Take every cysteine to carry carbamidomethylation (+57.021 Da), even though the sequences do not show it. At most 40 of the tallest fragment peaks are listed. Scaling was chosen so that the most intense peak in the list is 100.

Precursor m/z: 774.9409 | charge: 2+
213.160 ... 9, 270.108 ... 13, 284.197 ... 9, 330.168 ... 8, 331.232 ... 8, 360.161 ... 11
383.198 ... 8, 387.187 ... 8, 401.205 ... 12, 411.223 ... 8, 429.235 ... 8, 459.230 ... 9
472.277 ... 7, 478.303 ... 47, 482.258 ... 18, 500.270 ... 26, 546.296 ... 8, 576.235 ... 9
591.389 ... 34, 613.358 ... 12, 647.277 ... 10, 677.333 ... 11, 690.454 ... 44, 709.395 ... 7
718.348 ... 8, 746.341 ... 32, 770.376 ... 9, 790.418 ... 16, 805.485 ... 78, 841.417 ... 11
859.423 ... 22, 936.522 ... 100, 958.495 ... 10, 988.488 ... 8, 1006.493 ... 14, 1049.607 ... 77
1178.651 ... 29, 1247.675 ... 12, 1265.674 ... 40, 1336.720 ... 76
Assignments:
* 331.232 = y3
* 478.303 = y4
* 591.389 = y5
* 690.454 = y6
* 805.485 = y7
* 936.522 = y8
* 1049.607 = y9
* 1178.651 = y10
* 1265.674 = y11
* 1336.720 = y12
* 213.160 = b2
* 284.197 = b3
* 500.270 = b5
* 613.358 = b6
* 859.423 = b8
* 958.495 = b9
* 1247.675 = y11-H2O
* 709.395 = y13-H2O 2+
* 482.258 = b5-H2O
* 841.417 = b8-H2O
* 472.277 = a5
* 330.168 = internal SEL
* 360.161 = internal LMD
* 387.187 = internal VASE
* 401.205 = internal ASEL
* 459.230 = internal LMDV
Possible peptides:
1. IVASELMDVLFAIK, probability 0.99
Mods: none | Molecular formula: C72H121N15O20S | Error: +2.5 ppm | Intensity explained: 82% | Cleavages seen: 10 of 13

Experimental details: This sample is of Adineta vaga origin. Sample details: material: whole animal soluble protein extract. Protease for the digest: trypsin. Measured on timsTOF Pro.